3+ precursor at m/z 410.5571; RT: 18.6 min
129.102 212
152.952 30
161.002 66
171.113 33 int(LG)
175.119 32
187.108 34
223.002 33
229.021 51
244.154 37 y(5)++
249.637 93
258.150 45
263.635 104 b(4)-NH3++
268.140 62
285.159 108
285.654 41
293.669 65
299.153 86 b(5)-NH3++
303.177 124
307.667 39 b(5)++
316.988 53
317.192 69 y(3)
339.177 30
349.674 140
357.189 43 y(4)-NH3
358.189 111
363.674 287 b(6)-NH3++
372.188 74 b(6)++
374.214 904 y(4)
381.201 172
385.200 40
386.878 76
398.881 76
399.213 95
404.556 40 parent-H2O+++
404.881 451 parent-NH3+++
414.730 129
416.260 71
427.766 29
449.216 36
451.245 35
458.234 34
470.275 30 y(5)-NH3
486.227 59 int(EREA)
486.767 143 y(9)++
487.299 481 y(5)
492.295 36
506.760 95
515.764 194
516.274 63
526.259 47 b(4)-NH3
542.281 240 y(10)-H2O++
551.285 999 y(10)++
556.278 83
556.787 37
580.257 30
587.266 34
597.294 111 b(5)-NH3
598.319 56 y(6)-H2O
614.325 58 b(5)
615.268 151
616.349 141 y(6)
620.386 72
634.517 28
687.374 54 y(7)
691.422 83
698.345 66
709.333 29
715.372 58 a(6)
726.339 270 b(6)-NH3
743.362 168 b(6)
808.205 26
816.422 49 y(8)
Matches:
1) KEREAELGARA | 99%
PTMs: none
Molecular formula: C50H88N18O18
Calculated mass: 1228.6524 Da
Precursor error: -2.4 ppm
Intensity explained: 62%
Bonds covered: 8 of 10
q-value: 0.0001
Residues the ladder does not order: A9-A11

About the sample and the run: The analysed material came from Homo sapiens. The protease used was Lys-N. Setup: Orbitrap Eclipse, HCD.